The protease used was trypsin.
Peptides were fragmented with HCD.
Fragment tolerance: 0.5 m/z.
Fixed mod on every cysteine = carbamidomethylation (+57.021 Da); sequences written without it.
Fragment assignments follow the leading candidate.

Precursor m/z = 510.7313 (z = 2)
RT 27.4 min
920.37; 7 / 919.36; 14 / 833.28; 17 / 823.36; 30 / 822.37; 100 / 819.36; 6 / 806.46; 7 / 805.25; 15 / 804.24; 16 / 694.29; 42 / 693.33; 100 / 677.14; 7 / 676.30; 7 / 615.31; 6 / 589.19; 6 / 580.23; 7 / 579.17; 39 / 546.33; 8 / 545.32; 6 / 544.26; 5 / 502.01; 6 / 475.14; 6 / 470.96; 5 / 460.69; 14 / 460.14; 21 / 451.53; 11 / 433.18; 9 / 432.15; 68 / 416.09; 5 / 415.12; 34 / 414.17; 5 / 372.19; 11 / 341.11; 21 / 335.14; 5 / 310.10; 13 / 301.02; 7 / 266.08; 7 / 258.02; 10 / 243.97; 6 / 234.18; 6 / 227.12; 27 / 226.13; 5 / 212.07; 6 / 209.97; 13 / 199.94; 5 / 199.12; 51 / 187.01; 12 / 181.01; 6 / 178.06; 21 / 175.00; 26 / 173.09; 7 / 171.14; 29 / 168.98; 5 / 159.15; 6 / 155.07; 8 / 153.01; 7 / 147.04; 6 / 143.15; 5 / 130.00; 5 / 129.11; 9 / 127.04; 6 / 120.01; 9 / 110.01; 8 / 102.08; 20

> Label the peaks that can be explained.
175.00 = y1, 335.14 = y2, 432.15 = y3, 579.17 = y4, 693.33 = y5, 822.37 = y6, 919.36 = y7, 460.14 = y7++, 199.12 = b2, 589.19 = b5, 415.12 = y3-NH3, 676.30 = y5-NH3, 804.24 = y6-H2O, 181.01 = b2-H2O, 310.10 = b3-H2O, 171.14 = a2, 120.01 = immonium F, 416.09 = y3-NH3 isotope, 433.18 = y3 isotope, 580.23 = y4 isotope, 694.29 = y5 isotope, 823.36 = y6 isotope, 920.37 = y7 isotope

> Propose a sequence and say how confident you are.
TPENFPCR (prob. 0.99)

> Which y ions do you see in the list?
y1, y2, y3, y4, y5, y6 and y7.